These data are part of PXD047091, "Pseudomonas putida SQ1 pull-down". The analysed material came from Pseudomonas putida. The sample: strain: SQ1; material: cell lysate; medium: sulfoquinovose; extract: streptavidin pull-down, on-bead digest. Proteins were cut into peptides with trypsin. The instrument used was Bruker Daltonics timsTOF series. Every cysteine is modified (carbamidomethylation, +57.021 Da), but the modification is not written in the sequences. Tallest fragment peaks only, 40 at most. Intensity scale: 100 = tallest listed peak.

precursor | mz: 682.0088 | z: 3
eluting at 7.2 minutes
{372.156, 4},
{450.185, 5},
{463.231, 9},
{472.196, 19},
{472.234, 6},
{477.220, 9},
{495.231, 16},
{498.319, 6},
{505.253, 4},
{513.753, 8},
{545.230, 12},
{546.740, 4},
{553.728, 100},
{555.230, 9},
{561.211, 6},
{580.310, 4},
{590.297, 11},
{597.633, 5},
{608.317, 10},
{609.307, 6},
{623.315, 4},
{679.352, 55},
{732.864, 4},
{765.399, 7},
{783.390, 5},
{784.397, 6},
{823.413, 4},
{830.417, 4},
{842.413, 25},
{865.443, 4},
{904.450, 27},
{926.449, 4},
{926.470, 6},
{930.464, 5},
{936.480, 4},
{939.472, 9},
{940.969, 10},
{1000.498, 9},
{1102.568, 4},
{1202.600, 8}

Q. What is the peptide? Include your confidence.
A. HAQGTIAYTTSPVHTIEAF
Certainty: 99%

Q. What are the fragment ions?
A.
  1000.498 y9
  1202.600 y11
  495.231 b5
  608.317 b6
  679.352 b7
  842.413 b8
  472.234 b9²⁺
  732.864 b14²⁺
  783.390 b15²⁺
  904.450 b17²⁺
  477.220 b5-H2O
  590.297 b6-H2O
  463.231 b9-H2O²⁺
  513.753 b10-H2O²⁺

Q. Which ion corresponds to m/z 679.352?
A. m/z 679.352 is b7: the first 7 residues (HAQGTIA), charge 1+.

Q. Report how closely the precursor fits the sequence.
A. Calculated m/z: 682.0093; error: -0.8 ppm.

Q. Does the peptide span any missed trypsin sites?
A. The peptide contains none.